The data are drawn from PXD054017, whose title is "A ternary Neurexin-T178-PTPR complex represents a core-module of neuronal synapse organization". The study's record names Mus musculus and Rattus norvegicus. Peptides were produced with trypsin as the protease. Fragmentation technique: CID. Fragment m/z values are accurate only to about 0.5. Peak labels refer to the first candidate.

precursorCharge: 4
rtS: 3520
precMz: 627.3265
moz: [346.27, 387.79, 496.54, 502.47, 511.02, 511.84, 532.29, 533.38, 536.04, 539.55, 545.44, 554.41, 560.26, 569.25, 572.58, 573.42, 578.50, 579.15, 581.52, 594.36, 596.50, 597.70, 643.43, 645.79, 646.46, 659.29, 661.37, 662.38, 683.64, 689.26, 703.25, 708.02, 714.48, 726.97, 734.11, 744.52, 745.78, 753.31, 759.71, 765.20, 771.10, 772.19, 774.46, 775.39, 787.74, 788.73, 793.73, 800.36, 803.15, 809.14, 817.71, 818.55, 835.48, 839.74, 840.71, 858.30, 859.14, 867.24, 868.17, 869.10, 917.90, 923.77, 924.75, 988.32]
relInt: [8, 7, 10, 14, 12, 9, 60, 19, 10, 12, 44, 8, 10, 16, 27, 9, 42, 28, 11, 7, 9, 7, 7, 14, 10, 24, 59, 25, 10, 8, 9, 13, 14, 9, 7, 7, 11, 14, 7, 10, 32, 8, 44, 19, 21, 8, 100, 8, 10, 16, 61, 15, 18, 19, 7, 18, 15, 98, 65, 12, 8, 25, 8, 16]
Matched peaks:
346.27	y3
387.79	y6(2+)
532.29	y4
533.38	y4 isotope
545.44	b16(3+)
560.26	y14(3+)
578.50	b17(3+)
643.43	y5-H2O
661.37	y5
662.38	y5 isotope
708.02	y19(3+)
714.48	y12(2+)
771.10	y13(2+)
774.46	y6
775.39	y6 isotope
793.73	y22(3+)
817.71	b16(2+)
839.74	y14(2+)
867.24	b17(2+)
917.90	y16(2+)
923.77	b18(2+)
988.32	b19(2+)
Matches:
1. KGSLADTVGHLRPGDEVLEWNGR | 0.99
Modifications: none
Elemental formula: C108H172N34O35
Theoretical neutral mass: 2505.2724 Da
Matched intensity: 57%
Bond coverage: 11 of 22
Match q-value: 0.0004
Residues whose order the peaks leave open: G2-L4, A5-T7, V8-G9, R12-E16, N21-R23